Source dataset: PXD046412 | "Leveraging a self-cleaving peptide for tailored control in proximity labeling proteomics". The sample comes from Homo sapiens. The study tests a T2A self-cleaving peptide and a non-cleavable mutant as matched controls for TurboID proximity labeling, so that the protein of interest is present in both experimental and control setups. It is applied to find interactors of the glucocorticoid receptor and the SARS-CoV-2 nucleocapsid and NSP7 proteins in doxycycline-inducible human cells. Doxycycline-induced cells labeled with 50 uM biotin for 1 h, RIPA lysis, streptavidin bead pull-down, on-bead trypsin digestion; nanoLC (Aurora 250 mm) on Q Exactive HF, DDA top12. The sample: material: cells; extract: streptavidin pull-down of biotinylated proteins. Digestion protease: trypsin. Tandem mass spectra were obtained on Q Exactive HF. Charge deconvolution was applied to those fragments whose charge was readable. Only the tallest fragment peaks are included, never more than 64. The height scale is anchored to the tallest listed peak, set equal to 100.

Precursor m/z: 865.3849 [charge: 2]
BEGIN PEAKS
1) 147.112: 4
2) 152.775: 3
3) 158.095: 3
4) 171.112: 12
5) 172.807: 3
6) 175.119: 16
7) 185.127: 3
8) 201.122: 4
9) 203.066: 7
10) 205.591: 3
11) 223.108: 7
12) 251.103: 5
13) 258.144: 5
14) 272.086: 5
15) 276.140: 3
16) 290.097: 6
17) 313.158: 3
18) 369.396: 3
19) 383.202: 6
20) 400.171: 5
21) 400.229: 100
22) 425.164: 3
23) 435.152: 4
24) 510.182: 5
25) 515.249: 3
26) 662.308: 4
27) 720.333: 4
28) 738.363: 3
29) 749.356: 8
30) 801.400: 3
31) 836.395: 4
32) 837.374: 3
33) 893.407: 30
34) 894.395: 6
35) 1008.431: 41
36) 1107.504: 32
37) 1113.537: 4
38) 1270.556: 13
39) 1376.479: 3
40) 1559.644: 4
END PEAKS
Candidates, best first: {"GISDSYVDGSSFDPQR": "99%"}
Calculated mass: 1728.7591 Da
Intensity explained: 84%
Protein: Serine/arginine repetitive matrix protein 2 (SRRM2, Q9UQ35)
Position in protein: 140-155
Protein's organism: Homo sapiens
Neutral mass: 1728.755 Da
Peptide ends: one end was not made by the enzyme
Stretches of unproven order: G1-I2, D4-S5, S11-F12, P14-Q15
Ions assigned:
BEGIN PEAKS
1) 147.112: 4 [unknown]
2) 152.775: 3 [unknown]
3) 158.095: 3 [y1-NH3]
4) 171.112: 12 [b2]
5) 172.807: 3 [unknown]
6) 175.119: 16 [y1]
7) 185.127: 3 [unknown]
8) 201.122: 4 [internal IS]
9) 203.066: 7 [internal SD]
10) 205.591: 3 [unknown]
11) 223.108: 7 [internal SY-CO]
12) 251.103: 5 [internal SY]
13) 258.144: 5 [b3]
14) 272.086: 5 [internal SDS-H2O]
15) 276.140: 3 [unknown]
16) 290.097: 6 [internal SDS]
17) 313.158: 3 [unknown]
18) 369.396: 3 [unknown]
19) 383.202: 6 [y3-NH3]
20) 400.171: 5 [unknown]
21) 400.229: 100 [y3]
22) 425.164: 3 [unknown]
23) 435.152: 4 [unknown]
24) 510.182: 5 [unknown]
25) 515.249: 3 [y4]
26) 662.308: 4 [unknown]
27) 720.333: 4 [unknown]
28) 738.363: 3 [unknown]
29) 749.356: 8 [y6]
30) 801.400: 3 [unknown]
31) 836.395: 4 [y7]
32) 837.374: 3 [b8]
33) 893.407: 30 [y8]
34) 894.395: 6 [b9]
35) 1008.431: 41 [y9]
36) 1107.504: 32 [y10]
37) 1113.537: 4 [unknown]
38) 1270.556: 13 [y11]
39) 1376.479: 3 [unknown]
40) 1559.644: 4 [y14]
END PEAKS